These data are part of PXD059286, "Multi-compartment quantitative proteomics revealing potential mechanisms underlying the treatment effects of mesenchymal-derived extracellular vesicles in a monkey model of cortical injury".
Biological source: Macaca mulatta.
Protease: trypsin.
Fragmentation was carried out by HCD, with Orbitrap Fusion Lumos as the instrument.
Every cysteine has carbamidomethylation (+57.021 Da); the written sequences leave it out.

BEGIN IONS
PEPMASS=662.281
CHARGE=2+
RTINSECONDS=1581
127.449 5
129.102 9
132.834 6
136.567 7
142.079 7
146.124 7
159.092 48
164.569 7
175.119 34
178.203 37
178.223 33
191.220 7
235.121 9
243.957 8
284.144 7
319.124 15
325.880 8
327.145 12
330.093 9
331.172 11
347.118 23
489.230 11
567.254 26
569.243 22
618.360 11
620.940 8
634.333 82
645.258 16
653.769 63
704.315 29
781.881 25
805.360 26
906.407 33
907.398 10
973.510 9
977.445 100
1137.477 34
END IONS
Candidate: WCATTHNYDR
Chance of being right: 99%
Modified residues: only the fixed ones
Molecular formula: C56H78N18O18S
Calculated mass: 1322.5462 Da
Backbone bonds with an ion: 7 of 9
Assignments: 977.445: y(8); 653.769: parent-NH3++; 159.092: imm(W); 1137.477: y(9); 175.119: y(1); 906.407: y(7); 704.315: y(5); 567.254: y(4); 805.360: y(6); 347.118: b(2); 569.243: y(9)++; 319.124: a(2); 489.230: y(8)++